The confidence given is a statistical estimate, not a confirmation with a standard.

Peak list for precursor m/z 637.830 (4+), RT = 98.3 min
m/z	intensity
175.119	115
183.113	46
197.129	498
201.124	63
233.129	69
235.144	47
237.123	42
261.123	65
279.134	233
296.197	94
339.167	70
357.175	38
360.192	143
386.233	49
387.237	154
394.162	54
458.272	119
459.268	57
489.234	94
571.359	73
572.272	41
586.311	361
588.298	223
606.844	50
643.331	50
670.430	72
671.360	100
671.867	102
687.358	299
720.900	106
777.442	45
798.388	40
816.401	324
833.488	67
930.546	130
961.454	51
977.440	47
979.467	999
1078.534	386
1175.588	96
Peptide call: (carb)-MALDRVAKSMKVPVYETPAGWR
Confidence: 90%
Chemical formula: C113H182N32O31S2
Calculated monoisotopic mass: 2547.3090 Da
Intensity explained: 66%
Protein match: Phosphoglucomutase-like protein 5 (PGM5, Q15124)
Residues: 344-365
Residues whose order the peaks leave open: M1-V12, P18-W21
Peaks accounted for: 175.12 [y1]; 586.31 [y5]; 687.36 [y6]; 816.40 [y7]; 979.47 [y8]; 1078.53 [y9]; 1175.59 [y10]; 588.30 [y10^2]; 798.39 [y7-H2O]; 961.45 [y8-H2O]; 197.13 [int(VP)]; 296.20 [int(VPV)]; 360.19 [int(PVY)]; 394.16 [int(YET)]; 489.23 [int(PVYE)]

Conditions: Source species: Homo sapiens. Experimental condition: material: colon mucosa biopsy (sigmoid); clinical group: ulcerative colitis (non-inflamed tissue); method: nanoLC C18, Q Exactive Plus, positive DDA, label-free. The technique used to fragment the peptides was HCD.